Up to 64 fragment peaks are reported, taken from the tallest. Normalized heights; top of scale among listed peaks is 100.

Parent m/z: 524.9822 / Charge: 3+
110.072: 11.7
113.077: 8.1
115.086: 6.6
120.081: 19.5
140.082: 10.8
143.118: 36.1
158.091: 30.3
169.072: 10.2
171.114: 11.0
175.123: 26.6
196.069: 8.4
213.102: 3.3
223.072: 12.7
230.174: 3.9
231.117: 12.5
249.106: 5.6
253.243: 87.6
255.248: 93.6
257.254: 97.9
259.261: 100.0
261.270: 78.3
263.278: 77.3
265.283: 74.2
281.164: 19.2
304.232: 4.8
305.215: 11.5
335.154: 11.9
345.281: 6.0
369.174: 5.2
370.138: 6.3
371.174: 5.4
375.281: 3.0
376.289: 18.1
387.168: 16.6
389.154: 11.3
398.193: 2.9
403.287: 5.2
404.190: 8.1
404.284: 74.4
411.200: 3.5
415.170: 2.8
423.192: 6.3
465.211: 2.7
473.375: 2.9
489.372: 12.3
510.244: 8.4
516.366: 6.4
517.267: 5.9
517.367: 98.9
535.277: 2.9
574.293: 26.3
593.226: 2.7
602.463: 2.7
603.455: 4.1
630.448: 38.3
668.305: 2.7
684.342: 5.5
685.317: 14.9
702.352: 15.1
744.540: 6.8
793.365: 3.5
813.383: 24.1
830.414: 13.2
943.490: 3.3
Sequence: (tmtpro)-VLLLQQGLNDR (confident)
Calculated monoisotopic mass: 1571.9320 Da | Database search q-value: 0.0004 | Observed mass: 1571.925 Da | Residues whose order the peaks leave open: N9-R11
Peak annotations:
| m/z | ion |
|---|---|
| 158.091 | y1-NH3 |
| 305.215 | intact tag |
| 376.289 | a1 |
| 387.168 | y3-NH3 |
| 404.190 | y3 |
| 404.284 | b1 |
| 489.372 | a2 |
| 517.267 | y4 |
| 517.367 | b2 |
| 574.293 | y5 |
| 602.463 | a3 |
| 630.448 | b3 |
| 684.342 | y6-H2O |
| 685.317 | y6-NH3 |
| 702.352 | y6 |
| 813.383 | y7-NH3 |
| 830.414 | y7 |
| 943.490 | y8 |

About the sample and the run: Sample organism: Cricetulus griseus. Recorded for this sample: run type: fraction series; strain: CHO-K1 GS; material: cells; extract: tryptic peptides, high pH reversed-phase fraction; fraction: fraction 4. The enzyme used for digestion was trypsin. Note that the instrument was timsTOF Pro.